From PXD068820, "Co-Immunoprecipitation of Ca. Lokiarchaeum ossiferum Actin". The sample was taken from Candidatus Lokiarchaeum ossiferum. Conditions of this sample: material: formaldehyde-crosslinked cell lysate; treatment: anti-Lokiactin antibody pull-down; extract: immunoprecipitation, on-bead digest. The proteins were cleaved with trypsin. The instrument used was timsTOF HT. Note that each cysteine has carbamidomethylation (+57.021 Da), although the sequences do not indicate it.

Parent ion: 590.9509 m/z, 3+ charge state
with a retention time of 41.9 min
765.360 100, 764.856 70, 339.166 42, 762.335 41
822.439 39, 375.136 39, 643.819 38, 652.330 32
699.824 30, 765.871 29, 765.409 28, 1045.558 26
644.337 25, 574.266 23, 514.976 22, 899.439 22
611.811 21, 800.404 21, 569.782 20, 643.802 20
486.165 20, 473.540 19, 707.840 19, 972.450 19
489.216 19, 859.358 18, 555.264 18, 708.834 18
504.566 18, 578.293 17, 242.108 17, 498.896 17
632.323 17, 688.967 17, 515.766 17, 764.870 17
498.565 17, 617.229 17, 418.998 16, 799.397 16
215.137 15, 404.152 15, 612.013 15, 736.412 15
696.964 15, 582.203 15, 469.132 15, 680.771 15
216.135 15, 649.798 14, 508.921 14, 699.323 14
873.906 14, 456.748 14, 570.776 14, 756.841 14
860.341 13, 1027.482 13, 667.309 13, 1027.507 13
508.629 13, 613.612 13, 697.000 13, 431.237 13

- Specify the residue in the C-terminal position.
  It is lysine (K).

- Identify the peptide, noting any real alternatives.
  ELNQMQDLFTEM[+15.9949]KK (prob. 99%)

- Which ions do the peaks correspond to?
  * 765.36 = y12++ isotope
* 764.86 = y12++
* 339.17 = b3-H2O+
* 652.33 = y5+
* 611.81 = y10-CH4SO++
* 569.78 = y9-NH3++
* 643.80 = y10++
* 707.84 = y11++
* 972.45 = b8+
* 859.36 = b7+
* 578.29 = y9++
* 799.40 = y6+
* 215.14 = a2+
* 699.32 = y11-NH3++
* 456.75 = y7++
* 1027.51 = y8+

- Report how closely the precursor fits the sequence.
  Error in ppm: -1.1 (calculated m/z 590.9515).

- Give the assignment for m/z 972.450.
  The ion b8+ accounts for m/z 972.450: the first 8 residues (ELNQMQDL), charge 1+.